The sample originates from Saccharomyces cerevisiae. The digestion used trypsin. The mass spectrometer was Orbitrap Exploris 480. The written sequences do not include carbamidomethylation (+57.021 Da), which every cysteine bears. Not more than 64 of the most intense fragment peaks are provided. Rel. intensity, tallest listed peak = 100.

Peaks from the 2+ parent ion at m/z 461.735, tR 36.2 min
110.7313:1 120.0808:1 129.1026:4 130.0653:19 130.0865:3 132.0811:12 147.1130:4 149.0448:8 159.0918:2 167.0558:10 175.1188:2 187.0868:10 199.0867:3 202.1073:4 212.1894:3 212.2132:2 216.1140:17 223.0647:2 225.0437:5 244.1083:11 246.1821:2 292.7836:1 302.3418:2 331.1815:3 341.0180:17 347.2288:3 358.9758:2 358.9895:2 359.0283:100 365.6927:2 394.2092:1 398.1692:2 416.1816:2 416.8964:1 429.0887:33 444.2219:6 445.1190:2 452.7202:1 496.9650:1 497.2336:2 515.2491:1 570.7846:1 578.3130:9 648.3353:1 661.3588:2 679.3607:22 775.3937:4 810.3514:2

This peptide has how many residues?
A total of 9 residues.

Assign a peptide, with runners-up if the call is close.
{"GWTGSSTVK": "almost certain"}

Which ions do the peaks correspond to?
m/z 147.11: y1+
m/z 246.18: y2+
m/z 347.23: y3+
m/z 578.31: y6+
m/z 679.36: y7+
m/z 244.11: b2+
m/z 129.10: y1-H2O+
m/z 130.09: y1-NH3+
m/z 661.36: y7-H2O+
m/z 331.18: y7-H2O++
m/z 216.11: a2+
m/z 159.09: imm W